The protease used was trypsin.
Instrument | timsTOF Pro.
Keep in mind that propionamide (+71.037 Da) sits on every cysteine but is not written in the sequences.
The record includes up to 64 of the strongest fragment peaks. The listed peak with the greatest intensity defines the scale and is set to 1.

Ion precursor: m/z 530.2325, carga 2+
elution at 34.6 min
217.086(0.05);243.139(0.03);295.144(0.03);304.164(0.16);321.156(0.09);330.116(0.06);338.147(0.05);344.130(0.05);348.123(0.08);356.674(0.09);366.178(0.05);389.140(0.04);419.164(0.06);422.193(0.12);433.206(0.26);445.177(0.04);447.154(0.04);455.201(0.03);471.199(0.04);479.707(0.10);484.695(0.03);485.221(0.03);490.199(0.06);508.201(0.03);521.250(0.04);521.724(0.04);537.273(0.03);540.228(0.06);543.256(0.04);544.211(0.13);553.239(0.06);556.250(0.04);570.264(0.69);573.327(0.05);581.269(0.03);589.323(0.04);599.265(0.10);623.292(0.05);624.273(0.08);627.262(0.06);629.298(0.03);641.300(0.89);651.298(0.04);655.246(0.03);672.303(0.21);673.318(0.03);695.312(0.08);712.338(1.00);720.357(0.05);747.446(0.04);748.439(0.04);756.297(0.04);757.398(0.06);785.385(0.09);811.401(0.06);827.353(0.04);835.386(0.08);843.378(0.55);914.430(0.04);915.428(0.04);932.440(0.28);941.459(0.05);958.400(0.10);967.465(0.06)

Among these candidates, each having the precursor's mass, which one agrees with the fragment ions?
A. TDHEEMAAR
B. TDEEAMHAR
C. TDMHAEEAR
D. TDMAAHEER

Option D. Ion types: b and y; matched: 5 for A, 5 for B, 8 for C and 17 for D.

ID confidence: high, 99%
What each peak is:
217.086,b2
304.164,y2
321.156,y5++
330.116,b3-H2O
338.147,int AHE
348.123,b3
356.674,y6++
419.164,b4
422.193,y7++
433.206,y3
471.199,y8-NH3++
479.707,y8++
490.199,b5
521.724,prec-NH3++
553.239,y4-NH3
570.264,y4
599.265,a6
623.292,y5-H2O
624.273,y5-NH3
627.262,b6
641.300,y5
695.312,y6-NH3
712.338,y6
756.297,b7
843.378,y7
958.400,y8